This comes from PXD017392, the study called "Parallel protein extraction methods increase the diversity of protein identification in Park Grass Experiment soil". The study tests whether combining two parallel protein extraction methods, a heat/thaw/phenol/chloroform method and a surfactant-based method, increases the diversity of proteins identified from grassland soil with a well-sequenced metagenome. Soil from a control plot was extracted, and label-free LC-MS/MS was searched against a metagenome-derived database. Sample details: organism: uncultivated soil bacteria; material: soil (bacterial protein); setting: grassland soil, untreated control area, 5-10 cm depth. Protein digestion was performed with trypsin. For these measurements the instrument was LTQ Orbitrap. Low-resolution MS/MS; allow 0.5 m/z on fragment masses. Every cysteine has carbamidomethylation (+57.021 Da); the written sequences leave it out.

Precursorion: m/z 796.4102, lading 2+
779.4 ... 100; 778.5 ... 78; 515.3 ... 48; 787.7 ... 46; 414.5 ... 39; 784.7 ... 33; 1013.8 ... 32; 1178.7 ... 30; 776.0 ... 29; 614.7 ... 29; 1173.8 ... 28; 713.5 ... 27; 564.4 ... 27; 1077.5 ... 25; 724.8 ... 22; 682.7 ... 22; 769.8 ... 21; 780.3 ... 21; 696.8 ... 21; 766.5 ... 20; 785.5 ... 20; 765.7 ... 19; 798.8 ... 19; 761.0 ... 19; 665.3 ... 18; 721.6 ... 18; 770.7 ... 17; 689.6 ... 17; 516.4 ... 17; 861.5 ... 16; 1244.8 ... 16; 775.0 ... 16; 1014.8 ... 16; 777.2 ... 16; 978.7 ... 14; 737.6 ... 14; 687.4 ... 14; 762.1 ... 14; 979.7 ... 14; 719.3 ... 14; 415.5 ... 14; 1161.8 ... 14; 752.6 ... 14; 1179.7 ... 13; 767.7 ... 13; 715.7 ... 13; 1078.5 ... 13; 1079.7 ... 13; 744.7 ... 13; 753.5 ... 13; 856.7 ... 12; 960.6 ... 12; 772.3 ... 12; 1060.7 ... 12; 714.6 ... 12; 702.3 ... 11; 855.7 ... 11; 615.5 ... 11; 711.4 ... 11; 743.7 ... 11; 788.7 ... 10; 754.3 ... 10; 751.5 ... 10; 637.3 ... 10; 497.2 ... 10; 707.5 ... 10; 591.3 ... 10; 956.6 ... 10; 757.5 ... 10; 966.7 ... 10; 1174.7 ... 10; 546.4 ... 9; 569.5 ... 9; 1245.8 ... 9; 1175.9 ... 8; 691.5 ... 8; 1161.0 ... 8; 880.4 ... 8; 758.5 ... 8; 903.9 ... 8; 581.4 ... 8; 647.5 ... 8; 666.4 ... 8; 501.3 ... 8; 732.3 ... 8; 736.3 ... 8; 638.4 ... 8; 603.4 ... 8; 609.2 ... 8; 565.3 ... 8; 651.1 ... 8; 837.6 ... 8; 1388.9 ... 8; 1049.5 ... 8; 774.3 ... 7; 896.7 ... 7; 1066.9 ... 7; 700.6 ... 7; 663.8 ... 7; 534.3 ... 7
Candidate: EAFACGTAAVVTPIGK
ID confidence: leaning, 80%
Other possibilities: EAFACGTAAVISPIGK [doubtful, 20%]
Observed mass: 1590.806 Da
Identified fragments, assuming the first: {"414.5": "y4", "415.5": "y4 iso1", "515.3": "y5", "516.4": "y5 iso1", "614.7": "y6", "615.5": "y6 iso1", "713.5": "y7", "714.6": "y7 iso1", "732.3": "y15++", "737.6": "b7", "784.7": "y8", "787.7": "prec-H2O++", "837.6": "y9-H2O", "855.7": "y9", "861.5": "b9-H2O", "956.6": "y10", "960.6": "b10-H2O", "978.7": "b10", "1013.8": "y11", "1014.8": "y11 iso1", "1173.8": "y12", "1174.7": "y12 iso1", "1178.7": "b12", "1179.7": "b12 iso1", "1244.8": "y13", "1245.8": "y13 iso1", "1388.9": "b14"}